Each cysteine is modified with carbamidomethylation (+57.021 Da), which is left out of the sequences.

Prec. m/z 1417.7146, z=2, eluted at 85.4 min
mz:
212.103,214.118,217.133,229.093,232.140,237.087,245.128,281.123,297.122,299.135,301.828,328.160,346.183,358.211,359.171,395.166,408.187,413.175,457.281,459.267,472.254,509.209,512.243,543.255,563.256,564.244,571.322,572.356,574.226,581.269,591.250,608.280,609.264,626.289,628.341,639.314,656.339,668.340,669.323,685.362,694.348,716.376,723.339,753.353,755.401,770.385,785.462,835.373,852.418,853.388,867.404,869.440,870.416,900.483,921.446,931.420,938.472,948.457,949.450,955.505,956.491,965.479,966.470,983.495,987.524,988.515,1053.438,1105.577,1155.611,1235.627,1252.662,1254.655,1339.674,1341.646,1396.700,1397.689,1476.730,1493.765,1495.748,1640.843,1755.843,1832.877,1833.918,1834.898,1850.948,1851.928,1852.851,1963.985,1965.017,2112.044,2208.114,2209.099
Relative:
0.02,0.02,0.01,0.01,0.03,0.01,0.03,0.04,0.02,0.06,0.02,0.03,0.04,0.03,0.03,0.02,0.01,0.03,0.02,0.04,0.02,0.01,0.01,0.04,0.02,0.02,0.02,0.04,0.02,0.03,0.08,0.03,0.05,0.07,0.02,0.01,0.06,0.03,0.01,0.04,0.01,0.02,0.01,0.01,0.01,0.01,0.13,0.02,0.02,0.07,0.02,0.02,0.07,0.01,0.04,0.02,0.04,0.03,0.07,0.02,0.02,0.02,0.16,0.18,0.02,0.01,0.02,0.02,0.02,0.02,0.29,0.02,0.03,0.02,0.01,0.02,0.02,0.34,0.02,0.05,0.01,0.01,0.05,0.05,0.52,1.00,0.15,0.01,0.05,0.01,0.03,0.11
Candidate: VNNPSNPFIPNFPGSPPASDNVLLNGR [secure]
PTMs: none; Monoisotopic mass: 2833.4147 Da; Precursor mass error: -0.0 ppm; Share of listed intensity explained: 67%; Backbone bonds with an ion: 20 of 26; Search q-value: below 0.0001; Protein: laccase (SMACR_08663, A0A8S8ZMV0); Position in protein: 102-128; Neutral mass: 2833.415 Da
Identified fragments: y(2) +GR (232.140), y(3) +N (346.183), y(4) +L (459.267), y(5) +L (572.356), y(7) +NV (785.462), y(8) +D (900.483), y(9) +S (987.524), y(11) +PA (1155.611), y(12) +P (1252.662), y(14) +GS (1396.700), y(15) +P (1493.765), y(16) +F (1640.843), y(18) +PN (1851.928), y(19) +I (1965.017), b(2) +VN (214.118), b(3) +N (328.160), b(5) +PS (512.243), b(6) +N (626.289), b(7) +P (723.339), b(8) +F (870.416), b(9) +I (983.495), b(12) +PNF (1341.646), b(14) +PG (1495.748), y(12)-NH3 (1235.627), y(15)-NH3 (1476.730), y(17)-NH3++ (869.440), y(18)-H2O (1833.918), y(18)-NH3 (1834.898), b(4)-NH3 (408.187), b(6)-H2O (608.280), b(6)-NH3 (609.264), b(8)-NH3 (853.388), b(9)-H2O (965.479), b(9)-NH3 (966.470), a(9) (955.505), internal NP (212.103), internal PF-CO (217.133), internal NN (229.093), internal PF (245.128), internal NPS-H2O (281.123), internal NPS (299.135), internal PFI (358.211), internal NPF (359.171), internal NNPS (413.175), internal NPFI (472.254), internal PSNPF (543.255), internal PSNPFI (656.339), internal PFIPNF (716.376)

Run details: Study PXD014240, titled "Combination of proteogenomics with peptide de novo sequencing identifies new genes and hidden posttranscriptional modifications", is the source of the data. Sample from Sordaria macrospora. Recorded for this sample: strain: R19027 (wild type); genotype: wild type; genome: PRJNA391581; material: mycelium; time: 7 days; medium: BMM liquid medium; method: trypsin digestion, pH 8. Digest: trypsin.